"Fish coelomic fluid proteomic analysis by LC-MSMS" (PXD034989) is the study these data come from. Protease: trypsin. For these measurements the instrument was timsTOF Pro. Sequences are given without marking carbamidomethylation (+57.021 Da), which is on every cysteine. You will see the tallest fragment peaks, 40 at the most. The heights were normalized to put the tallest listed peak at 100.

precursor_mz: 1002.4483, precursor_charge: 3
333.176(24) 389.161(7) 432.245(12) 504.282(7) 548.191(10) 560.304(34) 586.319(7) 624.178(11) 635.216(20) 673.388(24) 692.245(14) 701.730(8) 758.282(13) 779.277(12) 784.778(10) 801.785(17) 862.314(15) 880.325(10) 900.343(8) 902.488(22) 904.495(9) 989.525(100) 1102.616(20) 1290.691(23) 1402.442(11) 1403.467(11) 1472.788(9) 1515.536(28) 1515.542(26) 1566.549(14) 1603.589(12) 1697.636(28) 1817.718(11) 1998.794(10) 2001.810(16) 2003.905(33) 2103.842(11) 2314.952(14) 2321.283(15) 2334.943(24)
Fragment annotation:
- y(3), 333.176
- y(4), 432.245
- y(6), 560.304
- y(7), 673.388
- y(9), 902.488
- y(10), 989.525
- y(11), 1102.616
- y(13), 1290.691
- b(4), 548.191
- b(5), 635.216
- b(6), 692.245
- b(7), 779.277
- b(8), 880.325
- b(12), 1402.442
- b(13), 1515.536
- b(19), 2103.842
- y(12)-H2O^2+, 586.319
- y(15)-H2O, 1472.788
- b(8)-H2O, 862.314
- b(15)-H2O, 1697.636
- b(18)-H2O, 1998.794
- b(21)-H2O, 2314.952
Proposed sequence: VCQCSGSTSCCDISLTSISQTLGAVGEK
Confidence: firm, 99%
Modifications: only the fixed ones | Calculated monoisotopic mass: 3004.3246 Da | Precursor error: -0.5 ppm | Cleavages seen: 15 of 27 | Protein match: Complement C1q-like protein 2 (LOC116059341, A0A8C9Y9I0) | Position in protein: 7-34